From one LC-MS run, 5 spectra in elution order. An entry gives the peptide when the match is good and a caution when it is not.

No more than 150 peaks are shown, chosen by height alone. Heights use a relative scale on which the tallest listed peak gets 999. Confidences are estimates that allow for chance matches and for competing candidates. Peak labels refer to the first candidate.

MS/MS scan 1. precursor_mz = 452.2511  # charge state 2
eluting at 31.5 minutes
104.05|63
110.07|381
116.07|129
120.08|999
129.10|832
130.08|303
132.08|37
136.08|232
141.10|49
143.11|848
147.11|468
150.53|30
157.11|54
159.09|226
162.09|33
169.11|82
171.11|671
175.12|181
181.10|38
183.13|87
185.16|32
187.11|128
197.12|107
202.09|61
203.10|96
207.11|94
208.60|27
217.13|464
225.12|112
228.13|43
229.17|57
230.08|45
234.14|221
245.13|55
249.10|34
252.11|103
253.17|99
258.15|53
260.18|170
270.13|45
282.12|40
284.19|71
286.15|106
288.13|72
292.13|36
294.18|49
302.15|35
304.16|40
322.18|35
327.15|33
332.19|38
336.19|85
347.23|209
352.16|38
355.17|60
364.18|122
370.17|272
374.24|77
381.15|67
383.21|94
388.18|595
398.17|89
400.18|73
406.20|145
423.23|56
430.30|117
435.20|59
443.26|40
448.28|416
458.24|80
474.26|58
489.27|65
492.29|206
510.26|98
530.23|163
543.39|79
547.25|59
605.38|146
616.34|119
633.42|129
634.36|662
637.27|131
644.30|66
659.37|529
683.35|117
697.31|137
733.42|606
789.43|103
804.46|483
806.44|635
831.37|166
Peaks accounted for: 147.11 -> y1 | 374.24 -> y3 | 489.27 -> y4 | 659.37 -> y6 | 806.44 -> y7 | 245.13 -> b2 | 302.15 -> b3 | 644.30 -> b6 | 129.10 -> y1-H2O | 217.13 -> a2 | 400.18 -> int. GLDN | 120.08 -> imm(F)
Possible identities: {"PFGLDNIK": "99%"}

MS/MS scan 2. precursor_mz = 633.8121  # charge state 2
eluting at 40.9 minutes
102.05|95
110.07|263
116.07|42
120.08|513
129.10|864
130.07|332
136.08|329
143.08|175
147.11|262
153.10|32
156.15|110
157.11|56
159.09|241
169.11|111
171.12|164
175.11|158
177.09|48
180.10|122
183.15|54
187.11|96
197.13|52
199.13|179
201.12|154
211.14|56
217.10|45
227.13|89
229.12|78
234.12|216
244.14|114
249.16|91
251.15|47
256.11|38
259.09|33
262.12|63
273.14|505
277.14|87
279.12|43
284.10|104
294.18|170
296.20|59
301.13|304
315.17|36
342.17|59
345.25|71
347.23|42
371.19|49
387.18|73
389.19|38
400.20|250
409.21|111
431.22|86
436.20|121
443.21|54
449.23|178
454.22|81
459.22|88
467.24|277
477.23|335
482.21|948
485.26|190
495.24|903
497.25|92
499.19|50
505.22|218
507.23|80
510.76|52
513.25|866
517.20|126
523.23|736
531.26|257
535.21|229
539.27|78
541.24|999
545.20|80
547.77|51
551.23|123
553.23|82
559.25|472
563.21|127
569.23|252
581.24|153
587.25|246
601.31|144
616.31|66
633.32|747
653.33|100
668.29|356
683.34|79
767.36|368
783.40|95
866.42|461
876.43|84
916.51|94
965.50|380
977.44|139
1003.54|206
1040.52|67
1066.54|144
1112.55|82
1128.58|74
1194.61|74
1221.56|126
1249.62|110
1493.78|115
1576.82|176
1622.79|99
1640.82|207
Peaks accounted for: 147.11 -> y1 | 294.18 -> y2 | 409.21 -> y3 | 668.29 -> y6 | 767.36 -> y7 | 866.42 -> y8 | 965.50 -> y9 | 301.13 -> b2 | 400.20 -> b3 | 284.10 -> b2-NH3 | 273.14 -> a2 | 120.08 -> imm(F) | 159.09 -> imm(W)
Possible identities: {"NWVVVGSDDFK via the M+1 peak": "99%"}

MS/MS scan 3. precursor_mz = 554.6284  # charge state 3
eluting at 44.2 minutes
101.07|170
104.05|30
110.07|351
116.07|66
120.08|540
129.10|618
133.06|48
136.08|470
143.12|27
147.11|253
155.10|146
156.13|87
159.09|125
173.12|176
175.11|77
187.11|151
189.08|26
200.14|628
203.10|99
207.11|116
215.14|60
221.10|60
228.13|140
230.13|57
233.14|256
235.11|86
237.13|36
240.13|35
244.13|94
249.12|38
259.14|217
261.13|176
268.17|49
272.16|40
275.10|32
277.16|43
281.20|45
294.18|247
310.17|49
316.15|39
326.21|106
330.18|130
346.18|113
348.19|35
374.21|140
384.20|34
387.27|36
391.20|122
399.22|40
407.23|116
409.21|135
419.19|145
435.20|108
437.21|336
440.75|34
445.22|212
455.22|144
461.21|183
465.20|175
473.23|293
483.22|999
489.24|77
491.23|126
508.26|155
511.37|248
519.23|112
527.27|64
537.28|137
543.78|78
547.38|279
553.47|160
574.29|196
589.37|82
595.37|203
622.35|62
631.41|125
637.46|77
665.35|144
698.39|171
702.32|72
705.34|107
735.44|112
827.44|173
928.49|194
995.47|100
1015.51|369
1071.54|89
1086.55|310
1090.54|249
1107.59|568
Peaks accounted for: 387.27 -> y3 | 698.39 -> y6 | 827.44 -> y7 | 928.49 -> y8 | 1015.51 -> y9 | 508.26 -> y9 2+ | 1086.55 -> y10 | 543.78 -> y10 2+ | 228.13 -> b2 | 200.14 -> a2 | 272.16 -> int. SLA | 330.18 -> int. IFS-H2O | 348.19 -> int. IFS | 110.07 -> imm(H) | 120.08 -> imm(F)
Possible identities: {"NIFSLASTESSHLVR via the M+1 peak": "80%"}

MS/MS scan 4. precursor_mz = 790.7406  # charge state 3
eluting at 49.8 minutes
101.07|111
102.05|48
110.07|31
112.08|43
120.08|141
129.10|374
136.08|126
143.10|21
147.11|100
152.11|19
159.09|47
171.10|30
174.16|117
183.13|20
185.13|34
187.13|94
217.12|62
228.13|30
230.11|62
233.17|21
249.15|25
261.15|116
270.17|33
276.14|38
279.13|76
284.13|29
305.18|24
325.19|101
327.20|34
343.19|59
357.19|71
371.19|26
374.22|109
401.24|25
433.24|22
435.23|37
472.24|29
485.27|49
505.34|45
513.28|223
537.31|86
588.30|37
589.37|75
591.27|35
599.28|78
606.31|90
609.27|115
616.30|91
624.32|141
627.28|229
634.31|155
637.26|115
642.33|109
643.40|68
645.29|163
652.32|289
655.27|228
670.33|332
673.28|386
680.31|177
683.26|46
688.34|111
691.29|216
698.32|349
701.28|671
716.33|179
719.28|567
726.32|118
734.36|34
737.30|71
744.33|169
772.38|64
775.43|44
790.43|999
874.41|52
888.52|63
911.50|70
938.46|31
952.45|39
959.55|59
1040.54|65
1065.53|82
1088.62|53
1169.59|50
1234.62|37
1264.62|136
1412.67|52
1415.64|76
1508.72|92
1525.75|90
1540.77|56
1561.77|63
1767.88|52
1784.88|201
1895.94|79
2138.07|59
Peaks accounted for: 261.15 -> y2 | 537.31 -> y4 | 911.50 -> y7 | 1040.54 -> y8 | 1169.59 -> y9 | 1412.67 -> y11 | 1540.77 -> y12 | 1784.88 -> y14 | 343.19 -> b3 | 129.10 -> y1-H2O | 698.32 -> y11-NH3 2+ | 1767.88 -> y14-NH3 | 1895.94 -> y15-H2O | 2138.07 -> y17-NH3 | 325.19 -> b3-H2O | 101.07 -> imm(Q) | 120.08 -> imm(F) | 136.08 -> imm(Y)
Possible identities: {"LTQLEPFKNEEEFNLYLNK via the M+1 peak": "99%"}

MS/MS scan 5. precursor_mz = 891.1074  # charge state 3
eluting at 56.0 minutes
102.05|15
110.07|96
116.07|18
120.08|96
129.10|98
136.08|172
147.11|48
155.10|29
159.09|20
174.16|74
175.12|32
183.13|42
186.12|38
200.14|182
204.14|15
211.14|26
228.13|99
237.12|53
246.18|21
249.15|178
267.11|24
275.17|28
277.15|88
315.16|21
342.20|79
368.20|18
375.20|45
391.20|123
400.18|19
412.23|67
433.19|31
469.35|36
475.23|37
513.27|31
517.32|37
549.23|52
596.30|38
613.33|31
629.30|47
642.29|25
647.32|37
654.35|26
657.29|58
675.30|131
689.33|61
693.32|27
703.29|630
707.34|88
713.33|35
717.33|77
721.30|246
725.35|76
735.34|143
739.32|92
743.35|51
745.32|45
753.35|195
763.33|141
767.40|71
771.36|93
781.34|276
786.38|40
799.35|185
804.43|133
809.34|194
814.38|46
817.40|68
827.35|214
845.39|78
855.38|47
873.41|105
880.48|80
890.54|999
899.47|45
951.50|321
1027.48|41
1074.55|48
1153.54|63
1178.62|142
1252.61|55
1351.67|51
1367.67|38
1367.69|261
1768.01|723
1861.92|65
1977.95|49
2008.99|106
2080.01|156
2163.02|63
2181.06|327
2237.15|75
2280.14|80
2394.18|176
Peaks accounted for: 147.11 -> y1 | 204.14 -> y2 | 275.17 -> y3 | 412.23 -> y4 | 654.35 -> y6 | 1367.69 -> y13 | 817.40 -> y15 2+ | 1861.92 -> y17 | 2008.99 -> y18 | 2080.01 -> y19 | 2181.06 -> y20 | 2280.14 -> y21 | 2394.18 -> y22 | 391.20 -> b3 | 129.10 -> y1-H2O | 1252.61 -> y12-H2O | 2163.02 -> y20-H2O | 315.16 -> int. NVT | 110.07 -> imm(H) | 120.08 -> imm(F) | 136.08 -> imm(Y)
Possible identities: {"IYNVTAFLDEHPGGPEYLLEHAGK via the M+1 peak": "95%"}

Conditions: The protein sample was treated with trypsin for digestion.